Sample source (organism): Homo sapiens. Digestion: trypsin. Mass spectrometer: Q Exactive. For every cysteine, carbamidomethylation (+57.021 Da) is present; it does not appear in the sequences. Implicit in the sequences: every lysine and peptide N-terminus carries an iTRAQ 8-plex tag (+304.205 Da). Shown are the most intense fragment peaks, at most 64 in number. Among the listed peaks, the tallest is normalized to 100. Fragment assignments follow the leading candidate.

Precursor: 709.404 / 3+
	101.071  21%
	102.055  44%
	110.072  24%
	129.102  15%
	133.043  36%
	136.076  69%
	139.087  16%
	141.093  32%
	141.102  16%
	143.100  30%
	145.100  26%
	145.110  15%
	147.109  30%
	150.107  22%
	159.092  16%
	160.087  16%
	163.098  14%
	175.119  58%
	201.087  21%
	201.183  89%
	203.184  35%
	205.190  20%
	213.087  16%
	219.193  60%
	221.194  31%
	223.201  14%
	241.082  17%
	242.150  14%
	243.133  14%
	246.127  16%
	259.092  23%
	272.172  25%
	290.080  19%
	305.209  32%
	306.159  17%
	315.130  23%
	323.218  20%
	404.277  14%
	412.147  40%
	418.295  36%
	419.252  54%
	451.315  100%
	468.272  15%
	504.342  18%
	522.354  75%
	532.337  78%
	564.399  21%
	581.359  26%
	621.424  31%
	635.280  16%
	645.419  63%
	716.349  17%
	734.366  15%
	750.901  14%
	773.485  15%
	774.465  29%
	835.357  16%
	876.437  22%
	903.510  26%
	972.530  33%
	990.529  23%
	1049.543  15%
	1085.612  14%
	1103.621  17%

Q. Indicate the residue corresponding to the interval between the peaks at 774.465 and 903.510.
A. The residue matching the gap of 129.045 is glutamate (E), residue mass 129.043.

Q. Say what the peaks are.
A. y1 at 451.315; y2 at 522.354; y3 at 621.424; b1 at 419.252; b2 at 532.337; b3 at 645.419; b4 at 774.465; b5 at 903.510; b6 at 990.529; b7 at 1103.621; b6-H2O at 972.530; b7-H2O at 1085.612; a2 at 504.342; immonium E at 102.055; immonium C(cam) at 133.043; intact tag at 305.209

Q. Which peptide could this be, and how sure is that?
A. NILEESLCELVAK
Assignment confidence: very strong
Lower-ranked matches: n/a

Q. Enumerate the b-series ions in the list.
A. b1, b2, b3, b4, b5, b6 and b7.